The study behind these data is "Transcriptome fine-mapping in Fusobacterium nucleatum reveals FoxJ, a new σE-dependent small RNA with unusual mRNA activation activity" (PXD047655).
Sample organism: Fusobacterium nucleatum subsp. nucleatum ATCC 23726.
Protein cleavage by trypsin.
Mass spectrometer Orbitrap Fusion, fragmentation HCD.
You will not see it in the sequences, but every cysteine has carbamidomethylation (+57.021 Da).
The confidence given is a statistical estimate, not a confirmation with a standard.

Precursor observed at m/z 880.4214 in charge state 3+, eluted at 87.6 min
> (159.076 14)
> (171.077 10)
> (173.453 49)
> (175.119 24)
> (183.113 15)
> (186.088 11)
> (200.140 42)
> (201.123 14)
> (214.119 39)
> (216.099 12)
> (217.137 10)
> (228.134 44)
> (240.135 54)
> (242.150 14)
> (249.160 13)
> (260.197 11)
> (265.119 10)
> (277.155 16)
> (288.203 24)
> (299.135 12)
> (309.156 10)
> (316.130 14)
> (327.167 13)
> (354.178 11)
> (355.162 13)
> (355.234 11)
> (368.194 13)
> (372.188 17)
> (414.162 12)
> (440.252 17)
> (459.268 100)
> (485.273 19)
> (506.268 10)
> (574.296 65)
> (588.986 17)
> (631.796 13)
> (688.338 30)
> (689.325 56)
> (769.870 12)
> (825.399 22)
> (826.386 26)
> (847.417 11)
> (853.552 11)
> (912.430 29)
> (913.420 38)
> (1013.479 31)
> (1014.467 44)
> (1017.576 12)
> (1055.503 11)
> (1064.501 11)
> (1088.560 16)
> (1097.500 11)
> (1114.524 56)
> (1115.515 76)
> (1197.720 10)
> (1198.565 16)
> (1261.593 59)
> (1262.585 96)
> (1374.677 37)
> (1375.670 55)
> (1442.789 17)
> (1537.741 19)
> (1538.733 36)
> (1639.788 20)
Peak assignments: [(175.119, "y1"), (288.203, "y2"), (459.268, "y4"), (574.296, "y5"), (689.325, "y6"), (826.386, "y7"), (913.420, "y8"), (1014.467, "y9"), (1115.515, "y10"), (1262.585, "y11"), (631.796, "y11++"), (1375.670, "y12"), (688.338, "y12++"), (1538.733, "y13"), (769.870, "y13++"), (1639.788, "y14"), (159.076, "b2"), (372.188, "b4"), (485.273, "b5"), (1097.500, "y10-H2O"), (240.135, "b3-H2O"), (354.178, "b4-H2O"), (355.162, "b4-NH3"), (183.113, "int TV-H2O"), (186.088, "int NA"), (200.140, "int NL-CO"), (201.123, "int TV"), (214.119, "int VN"), (216.099, "int NT"), (228.134, "int NL"), (249.160, "int YL-CO"), (265.119, "int TY"), (277.155, "int YL")]
Leading candidate: GTVNLNADNTTYLFTTSHN[Deamidated]DGNLR (98%)
Mods: deamidation on N19
Chemical formula: C111H171N33O42
Precursor mass error: +6.2 ppm
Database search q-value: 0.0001
Species: Fusobacterium nucleatum
Residues the ladder does not order: G1-T2, V3-N4, N6-T10, G21-N22